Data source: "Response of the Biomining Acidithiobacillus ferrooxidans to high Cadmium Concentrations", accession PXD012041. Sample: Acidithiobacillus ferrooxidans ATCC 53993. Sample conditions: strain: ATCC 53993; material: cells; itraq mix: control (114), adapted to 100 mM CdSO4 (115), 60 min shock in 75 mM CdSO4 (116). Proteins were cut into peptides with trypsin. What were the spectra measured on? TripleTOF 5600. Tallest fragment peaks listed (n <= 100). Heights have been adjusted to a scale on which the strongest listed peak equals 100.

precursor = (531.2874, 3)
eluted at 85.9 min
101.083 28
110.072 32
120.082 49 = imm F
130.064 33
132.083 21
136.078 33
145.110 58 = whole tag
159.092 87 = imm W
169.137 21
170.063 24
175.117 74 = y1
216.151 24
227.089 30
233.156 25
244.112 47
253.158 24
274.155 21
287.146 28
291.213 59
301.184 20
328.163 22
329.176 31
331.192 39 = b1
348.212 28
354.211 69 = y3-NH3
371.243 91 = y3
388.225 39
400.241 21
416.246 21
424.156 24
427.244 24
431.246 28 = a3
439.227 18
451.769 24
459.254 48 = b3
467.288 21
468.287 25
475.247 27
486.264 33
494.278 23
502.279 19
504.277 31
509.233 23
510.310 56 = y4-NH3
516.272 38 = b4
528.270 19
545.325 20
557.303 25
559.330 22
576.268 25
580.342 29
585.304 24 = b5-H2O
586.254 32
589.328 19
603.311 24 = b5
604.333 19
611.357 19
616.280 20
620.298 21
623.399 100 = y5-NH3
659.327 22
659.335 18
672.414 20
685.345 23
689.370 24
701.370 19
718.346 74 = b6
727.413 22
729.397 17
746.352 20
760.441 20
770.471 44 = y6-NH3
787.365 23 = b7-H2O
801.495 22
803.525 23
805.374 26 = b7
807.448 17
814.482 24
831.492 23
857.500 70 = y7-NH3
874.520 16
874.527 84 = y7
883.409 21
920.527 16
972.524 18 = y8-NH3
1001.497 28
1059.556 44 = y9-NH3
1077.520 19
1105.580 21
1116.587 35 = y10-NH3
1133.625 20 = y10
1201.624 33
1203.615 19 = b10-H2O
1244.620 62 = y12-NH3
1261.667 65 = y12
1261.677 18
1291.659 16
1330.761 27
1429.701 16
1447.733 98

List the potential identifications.
1. [+144.1021]-WGAGSDSFLRPVR | firm, 99%

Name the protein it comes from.
Glycine--tRNA ligase beta subunit (glyS, B5EMS4), residues 151 to 163.

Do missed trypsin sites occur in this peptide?
Zero missed sites.

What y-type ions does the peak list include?
y1, y3, y7, y10 and y12.

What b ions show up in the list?
b1, b3, b4, b5, b6 and b7.